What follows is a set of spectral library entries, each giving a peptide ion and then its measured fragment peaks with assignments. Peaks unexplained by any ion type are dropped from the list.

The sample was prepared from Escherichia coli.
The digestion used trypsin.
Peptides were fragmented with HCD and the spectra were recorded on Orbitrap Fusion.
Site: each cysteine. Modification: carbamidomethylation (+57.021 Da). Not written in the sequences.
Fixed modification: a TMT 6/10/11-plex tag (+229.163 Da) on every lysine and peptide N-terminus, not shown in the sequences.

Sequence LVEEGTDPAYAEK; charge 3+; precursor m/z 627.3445
136.075 73 imm Y
141.102 12 internal PA-28
169.097 17 internal PA
343.260 18 b1
376.282 100 y1
442.328 20 b2
505.324 53 y2
571.371 26 b3
576.361 80 y3
700.413 20 b4
739.424 51 y4
757.435 15 b5
810.461 17 y5
907.513 12 y6
955.499 14 b7-18
973.509 83 b7
1141.597 22 b9
Reliability: 0.99

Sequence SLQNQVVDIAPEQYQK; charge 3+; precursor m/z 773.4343
199.107 11 internal PE-28
227.102 16 internal PE
355.161 20 internal PEQ
376.282 57 y1
430.292 28 b2
504.340 32 y2
511.282 20 y6^2+
558.350 43 b3
667.403 33 y3
672.394 23 b4
778.435 10 y4-17
795.461 18 y4
800.452 66 b5
899.520 31 b6
924.504 11 y5
998.589 11 b7
1021.556 100 y6
1092.593 17 y7
1113.614 71 b8
1226.699 12 b9
1297.736 10 b10
Reliability: 0.99

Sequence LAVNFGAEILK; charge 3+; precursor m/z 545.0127
120.081 35 imm F
201.087 7 internal AE
343.260 9 b1
376.282 71 y1
414.297 23 b2
489.366 100 y2
513.366 26 b3
602.450 30 y3
627.409 82 b4
713.482 4 y4-18
731.492 14 y4
746.482 5 a5
774.477 12 b5
802.529 5 y5
814.472 4 b6-17
831.498 31 b6
859.551 4 y6
874.540 4 a7
902.536 14 b7
1003.582 6 a8
1031.577 33 b8
Reliability: 0.99